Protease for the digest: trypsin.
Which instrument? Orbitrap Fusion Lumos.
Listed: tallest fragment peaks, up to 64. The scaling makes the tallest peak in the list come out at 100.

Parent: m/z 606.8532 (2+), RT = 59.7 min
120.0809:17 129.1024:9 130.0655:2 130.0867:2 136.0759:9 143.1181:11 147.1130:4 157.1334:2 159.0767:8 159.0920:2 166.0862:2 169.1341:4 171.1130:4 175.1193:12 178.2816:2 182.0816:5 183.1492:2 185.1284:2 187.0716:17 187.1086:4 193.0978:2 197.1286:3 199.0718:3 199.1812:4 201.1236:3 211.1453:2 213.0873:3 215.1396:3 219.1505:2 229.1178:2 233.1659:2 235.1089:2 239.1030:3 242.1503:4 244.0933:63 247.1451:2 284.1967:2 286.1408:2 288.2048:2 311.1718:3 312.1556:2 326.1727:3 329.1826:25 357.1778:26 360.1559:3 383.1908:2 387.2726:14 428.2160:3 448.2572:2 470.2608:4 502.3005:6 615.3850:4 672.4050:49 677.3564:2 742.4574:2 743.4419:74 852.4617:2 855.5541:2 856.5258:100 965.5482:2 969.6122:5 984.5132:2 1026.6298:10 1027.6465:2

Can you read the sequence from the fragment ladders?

The uncharged mass of the precursor at m/z 606.8532 (2+) is 1211.692 Da.

From a start of water plus a proton (19.018), the y ions read from the C-terminal end:
y1 175.1193: +156.1015 = R
y2 288.2048: +113.0855 = L/I
y3 387.2726: +99.0678 = V
y4 502.3005: +115.0279 = a gap consistent with D
y5 615.3850: +113.0845 = L/I
y6 672.4050: +57.0200 = G
y7 743.4419: +71.0369 = A
y8 856.5258: +113.0839 = L/I
How far from the last y ion to MH+? 356.17 = a stretch of undetermined residues

Here is the b series, read from the N-terminus and starting from a proton (1.007):
b? 357.1778: +356.1705 = a stretch of undetermined residues
b? 470.2608: +113.0830 = L/I

The steps fix [gap 356.1705]LAGL[gap 115.0279]VLR, where a mass stands for residues that they leave open. L = Leu or Ile.

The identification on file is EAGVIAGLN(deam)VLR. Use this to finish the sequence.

356.1705 Da is EAGV, whose residues add up to 356.170.
115.0279 Da is N(deam), whose residues add up to 115.027.
Its calculated mass is 1211.687 Da, and the precursor gives 1211.692.

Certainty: fairly high, 90%
Also possible: EGAVIAGLN(deam)VLR, very low, 5%
Assigned peaks under the best match:
- 143.12: internal-GL-CO
- 157.13: internal-IA-CO
- 171.11: internal-GL
- 175.12: y(1)
- 185.13: internal-IA
- 201.12: internal-LN(deam)-CO
- 229.12: internal-LN(deam)
- 242.15: internal-IAG
- 284.20: internal-VIA
- 286.14: internal-GLN(deam)
- 288.20: y(2)
- 329.18: a(4)
- 357.18: b(4)
- 387.27: y(3)
- 470.26: b(5)
- 502.30: y(4)
- 615.39: y(5)
- 672.41: y(6)
- 743.44: y(7)
- 856.53: y(8)